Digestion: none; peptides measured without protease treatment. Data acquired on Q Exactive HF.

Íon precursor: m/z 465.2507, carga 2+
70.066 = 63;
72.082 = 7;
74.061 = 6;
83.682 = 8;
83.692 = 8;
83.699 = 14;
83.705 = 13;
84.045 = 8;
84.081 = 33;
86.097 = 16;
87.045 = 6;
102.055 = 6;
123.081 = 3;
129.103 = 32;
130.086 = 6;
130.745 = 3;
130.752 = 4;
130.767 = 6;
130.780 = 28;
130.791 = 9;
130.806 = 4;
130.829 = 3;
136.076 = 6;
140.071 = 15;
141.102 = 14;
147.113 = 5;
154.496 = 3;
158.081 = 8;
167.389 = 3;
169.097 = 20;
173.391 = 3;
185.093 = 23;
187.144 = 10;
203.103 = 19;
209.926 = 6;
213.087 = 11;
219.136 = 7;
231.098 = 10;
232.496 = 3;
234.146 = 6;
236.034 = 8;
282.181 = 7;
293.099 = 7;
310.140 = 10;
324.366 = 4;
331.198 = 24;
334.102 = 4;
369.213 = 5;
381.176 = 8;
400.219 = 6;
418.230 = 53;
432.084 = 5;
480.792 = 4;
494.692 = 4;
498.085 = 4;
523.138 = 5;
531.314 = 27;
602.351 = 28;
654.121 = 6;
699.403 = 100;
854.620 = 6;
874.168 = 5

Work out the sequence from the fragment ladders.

Precursor: m/z 465.2507; charge: 2+; neutral mass: 928.487 Da.

Here is the y series, read from the C-terminus and starting from water plus a proton (19.018):
y1 147.113: +128.095 = K
y2 234.146: +87.033 = S
y3 331.198: +97.052 = P
y4 418.230: +87.032 = S
y5 531.314: +113.084 = L/I
y6 602.351: +71.037 = A
y7 699.403: +97.052 = P
Subtract the last y ion from the whole peptide (MH+): 230.09 = possibly E + T, or M + V (order not shown)

Together the steps give [230.09 Da]PALSPSK, with each open stretch written as its mass. L stands for leucine or isoleucine, which have the same mass.

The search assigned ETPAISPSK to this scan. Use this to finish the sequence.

ET weighs 230.090, for the gap of 230.09.
The whole peptide comes to 928.487 Da, against 928.487 measured.

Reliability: 0.99
Fragment assignments: 699.403 [y7] | 70.066 [imm P] | 418.230 [y4] | 84.081 [imm K-NH3] | 129.103 [y1-H2O] | 602.351 [y6] | 531.314 [y5] | 331.198 [y3] | 185.093 [int(SP)] | 169.097 [int(PA)] | 203.103 [a2] | 86.097 [imm L/I] | 141.102 [int(PA-CO)] | 213.087 [b2-H2O] | 231.098 [b2] | 310.140 [b3-H2O] | 381.176 [b4-H2O] | 84.045 [imm E-H2O] | 282.181 [int(PAI)] | 400.219 [y4-H2O] | 102.055 [a1] | 234.146 [y2] | 74.061 [imm T] | 130.086 [y1-NH3] | 369.213 [int(PAIS)] | 147.113 [y1]